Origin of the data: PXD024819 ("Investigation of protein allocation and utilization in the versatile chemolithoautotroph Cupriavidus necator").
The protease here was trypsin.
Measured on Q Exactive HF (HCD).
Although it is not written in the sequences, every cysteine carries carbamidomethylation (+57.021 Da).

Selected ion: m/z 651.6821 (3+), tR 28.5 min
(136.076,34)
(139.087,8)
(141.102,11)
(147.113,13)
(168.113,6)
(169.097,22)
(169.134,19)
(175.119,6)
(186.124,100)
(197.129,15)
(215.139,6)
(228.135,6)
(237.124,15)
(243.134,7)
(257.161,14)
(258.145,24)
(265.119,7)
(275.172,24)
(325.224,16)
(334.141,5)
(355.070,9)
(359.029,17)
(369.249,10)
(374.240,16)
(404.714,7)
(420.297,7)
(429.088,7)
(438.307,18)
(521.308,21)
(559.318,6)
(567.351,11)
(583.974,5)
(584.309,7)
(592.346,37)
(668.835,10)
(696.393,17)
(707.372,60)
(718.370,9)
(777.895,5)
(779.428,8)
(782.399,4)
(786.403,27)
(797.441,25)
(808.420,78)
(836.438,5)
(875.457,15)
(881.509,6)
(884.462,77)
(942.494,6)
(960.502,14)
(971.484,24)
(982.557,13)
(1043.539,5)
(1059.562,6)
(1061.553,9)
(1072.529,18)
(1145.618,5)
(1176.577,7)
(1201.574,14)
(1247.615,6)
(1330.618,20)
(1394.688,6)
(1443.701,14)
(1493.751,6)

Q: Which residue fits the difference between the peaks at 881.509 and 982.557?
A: A residue mass of 101.048, that of threonine (T), matches the observed gap of 101.048.

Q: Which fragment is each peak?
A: 186.124 = b2; 808.420 = y7; 884.462 = y15 2+; 707.372 = y6; 592.346 = y5; 136.076 = imm. Y; 786.403 = y13 2+; 275.172 = y2; 971.484 = y8; 258.145 = y2-NH3; 169.097 = b2-NH3; 521.308 = y4; 1330.618 = y11; 169.134 = internal PV-CO; 1072.529 = y9; 438.307 = internal PVKL; 696.393 = internal PVKLEE; 325.224 = internal KPV; 374.240 = y3; 197.129 = internal PV; 237.124 = internal TY-CO; 875.457 = y15-H2O 2+; 1443.701 = y12; 257.161 = y2-H2O; 1201.574 = y10; 147.113 = y1; 982.557 = b9; 567.351 = internal PVKLE; 404.714 = y7 2+; 265.119 = internal TY; 243.134 = internal LE; 168.113 = b2-H2O; 228.135 = internal VQ; 215.139 = internal LE-CO; 881.509 = b8; 777.895 = y13-NH3 2+; 1145.618 = b10; 334.141 = internal N(deam)AF

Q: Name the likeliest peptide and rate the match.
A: GKPVKLEETYTN(deam)AFVQK
Chance of being right: 0.99